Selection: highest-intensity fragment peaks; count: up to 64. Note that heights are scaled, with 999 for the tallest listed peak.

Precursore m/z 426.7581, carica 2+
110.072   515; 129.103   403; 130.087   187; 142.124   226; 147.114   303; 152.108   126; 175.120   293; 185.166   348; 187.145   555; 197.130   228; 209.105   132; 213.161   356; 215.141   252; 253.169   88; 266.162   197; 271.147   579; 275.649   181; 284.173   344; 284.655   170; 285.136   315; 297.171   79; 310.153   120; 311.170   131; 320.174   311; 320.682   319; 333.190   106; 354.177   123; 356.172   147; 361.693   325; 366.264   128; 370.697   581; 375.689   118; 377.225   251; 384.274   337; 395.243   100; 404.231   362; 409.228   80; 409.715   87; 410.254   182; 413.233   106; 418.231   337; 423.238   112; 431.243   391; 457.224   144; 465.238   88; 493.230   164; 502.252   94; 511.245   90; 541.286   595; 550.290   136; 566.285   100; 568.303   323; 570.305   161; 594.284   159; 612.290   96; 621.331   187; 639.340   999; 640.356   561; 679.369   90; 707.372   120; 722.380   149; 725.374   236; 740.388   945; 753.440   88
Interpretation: VLVHAGTR - very strong, 99%
Calculated mass: 851.4977 Da
Mass error: +4.6 ppm
Intensity explained: 27%
Bond coverage: 6 of 7
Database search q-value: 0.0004
Protein match: Biotin carboxylase (DEACI_2481, A0A8S0WGD9)
Location: 385-392
Taxon: Acididesulfobacillus acetoxydans
Precursor neutral mass: 851.502 Da
Peak assignments:
110.072   515 = immonium H; 129.103   403 = ?; 130.087   187 = ?; 142.124   226 = ?; 147.114   303 = ?; 152.108   126 = ?; 175.120   293 = y1; 185.166   348 = a2; 187.145   555 = ?; 197.130   228 = ?; 209.105   132 = ?; 213.161   356 = b2; 215.141   252 = ?; 253.169   88 = ?; 266.162   197 = ?; 271.147   579 = y5++; 275.649   181 = ?; 284.173   344 = ?; 284.655   170 = ?; 285.136   315 = ?; 297.171   79 = ?; 310.153   120 = ?; 311.170   131 = ?; 320.174   311 = ?; 320.682   319 = y6++; 333.190   106 = y3; 354.177   123 = ?; 356.172   147 = ?; 361.693   325 = ?; 366.264   128 = ?; 370.697   581 = ?; 375.689   118 = ?; 377.225   251 = y7++; 384.274   337 = ?; 395.243   100 = ?; 404.231   362 = y4; 409.228   80 = ?; 409.715   87 = ?; 410.254   182 = ?; 413.233   106 = ?; 418.231   337 = ?; 423.238   112 = ?; 431.243   391 = ?; 457.224   144 = ?; 465.238   88 = ?; 493.230   164 = ?; 502.252   94 = ?; 511.245   90 = ?; 541.286   595 = y5; 550.290   136 = ?; 566.285   100 = ?; 568.303   323 = ?; 570.305   161 = ?; 594.284   159 = ?; 612.290   96 = ?; 621.331   187 = ?; 639.340   999 = ?; 640.356   561 = y6; 679.369   90 = ?; 707.372   120 = ?; 722.380   149 = ?; 725.374   236 = ?; 740.388   945 = ?; 753.440   88 = y7
Likely also present: LTAHFHK (2+, m/z 427.24): 147.114 y1; 215.141 b2; 284.173 y2; 423.238 b4; 431.243 y3; 568.303 y4; 570.305 b5; 639.340 y5; 740.388 y6

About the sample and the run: Sample origin: Acididesulfobacillus acetoxydans. Cells sonicated, proteins reduced, alkylated, captured by protein aggregation capture, trypsin digested, C8 cleanup; nanoLC EASY-nLC1000 C18 50 min gradient, Orbitrap Exploris 480 DDA, MaxQuant LFQ. Conditions of this sample: strain: DSM 29876; material: cells; medium: anoxic basal medium with glycerol and yeast extract; time: mid-exponential phase; treatment: nitrate as electron acceptor (20 mM nitrate). Protein cleavage by trypsin. Acquisition: HCD on Orbitrap Exploris 480.